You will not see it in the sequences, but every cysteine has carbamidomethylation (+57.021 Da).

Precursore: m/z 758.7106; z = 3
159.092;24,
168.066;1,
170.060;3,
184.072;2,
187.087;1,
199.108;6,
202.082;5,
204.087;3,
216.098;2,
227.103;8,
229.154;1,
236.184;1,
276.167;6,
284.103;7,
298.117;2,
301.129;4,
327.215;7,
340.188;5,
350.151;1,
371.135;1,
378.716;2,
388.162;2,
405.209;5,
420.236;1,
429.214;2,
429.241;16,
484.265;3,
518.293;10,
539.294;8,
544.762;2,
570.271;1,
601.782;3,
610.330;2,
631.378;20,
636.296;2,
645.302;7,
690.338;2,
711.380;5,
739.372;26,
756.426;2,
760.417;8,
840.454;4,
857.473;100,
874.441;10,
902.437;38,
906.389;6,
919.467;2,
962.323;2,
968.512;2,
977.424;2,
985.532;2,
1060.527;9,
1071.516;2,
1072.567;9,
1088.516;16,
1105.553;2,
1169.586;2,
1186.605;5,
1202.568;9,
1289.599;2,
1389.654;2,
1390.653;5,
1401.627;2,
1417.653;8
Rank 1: LGRPDAEYWNSQPEILERT (99%)
Mods: none
Calculated monoisotopic mass: 2273.1077 Da
Precursor error: +1.0 ppm
Share of listed intensity explained: 89%
Backbone bonds with an ion: 14 of 18
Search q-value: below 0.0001
Measured neutral mass: 2273.110 Da
Order not fixed by the main ion series: L1-R3, P4-D5, R18-T19
Annotation: Imm-W at 159.092, NS-H2O internal at 184.072, PE-CO internal at 199.108, NS internal at 202.082, SQ internal at 216.098, PE internal at 227.103, y2 at 276.167, WN internal at 301.129, b3 at 327.215, PEI internal at 340.188, YW internal at 350.151, WNS internal at 388.162, y3 at 405.209, y7-H2O 2+ at 420.236, y7 2+ at 429.241, y8-H2O 2+ at 484.265, y4 at 518.293, b5 at 539.294, b9 2+ at 544.762, b10 2+ at 601.782, b6 at 610.330, y5 at 631.378, b11-H2O 2+ at 636.296, b11 2+ at 645.302, a7 at 711.380, b7 at 739.372, y6 at 760.417, y7-NH3 at 840.454, y7 at 857.473, a8 at 874.441, b8 at 902.437, y8-NH3 at 968.512, y8 at 985.532, a9 at 1060.527, y9 at 1072.567, b9 at 1088.516, y10-NH3 at 1169.586, y10 at 1186.605, b10 at 1202.568, b11 at 1289.599, a12 at 1389.654, b12 at 1417.653

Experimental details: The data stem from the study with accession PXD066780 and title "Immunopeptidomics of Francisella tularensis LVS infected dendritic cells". Protease treatment was omitted before the peptides were measured. The data come from Q Exactive.